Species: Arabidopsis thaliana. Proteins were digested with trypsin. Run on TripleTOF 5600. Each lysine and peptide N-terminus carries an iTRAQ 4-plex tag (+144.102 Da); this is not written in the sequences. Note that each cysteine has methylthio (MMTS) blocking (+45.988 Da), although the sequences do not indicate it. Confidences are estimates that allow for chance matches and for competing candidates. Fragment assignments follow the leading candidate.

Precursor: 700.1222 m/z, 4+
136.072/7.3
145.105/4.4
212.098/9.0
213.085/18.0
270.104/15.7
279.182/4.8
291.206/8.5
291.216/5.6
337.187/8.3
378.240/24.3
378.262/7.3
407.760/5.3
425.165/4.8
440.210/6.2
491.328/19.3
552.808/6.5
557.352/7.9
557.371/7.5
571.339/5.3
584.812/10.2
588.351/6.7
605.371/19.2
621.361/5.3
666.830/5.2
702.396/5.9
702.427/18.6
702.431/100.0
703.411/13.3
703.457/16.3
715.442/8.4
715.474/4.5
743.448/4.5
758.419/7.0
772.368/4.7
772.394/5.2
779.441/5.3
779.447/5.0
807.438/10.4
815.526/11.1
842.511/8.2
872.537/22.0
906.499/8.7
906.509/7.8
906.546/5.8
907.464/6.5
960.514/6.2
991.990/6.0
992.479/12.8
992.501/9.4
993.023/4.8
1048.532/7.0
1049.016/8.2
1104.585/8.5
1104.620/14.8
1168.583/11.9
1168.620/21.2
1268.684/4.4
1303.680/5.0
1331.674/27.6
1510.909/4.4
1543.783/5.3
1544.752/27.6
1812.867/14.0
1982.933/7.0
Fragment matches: y1 +K at 291.216, y2 +S at 378.240, y3 +L at 491.328, y4 +N at 605.371, y5 +P at 702.427, y6 +L at 815.526, y7 +G at 872.537, b3 +KGM[Oxidation] at 621.361, b4 +W at 807.438, b5 +V at 906.509, b7 +FD at 1168.620, b7^2+ at 584.812, b8 +Y at 1331.674, b10^2+ +PD at 772.368, b13 +PDG at 1812.867, b15 +LG at 1982.933, b15^2+ at 991.990, b16^2+ +L at 1048.532, y4-NH3 at 588.351, b4-CH4SO at 743.448, b5-CH4SO at 842.511, a4 at 779.447, a8 at 1303.680, int. PDPD at 425.165
Best hit: KGM[Oxidation]WVFDYPDPDGLGLPNLSK [99%]
Chemical formula: C121[13C]9H197N28[15N]3O35S
Precursor error: +2.7 ppm
Intensity explained: 39%
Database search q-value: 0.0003
Observed mass: 2796.460 Da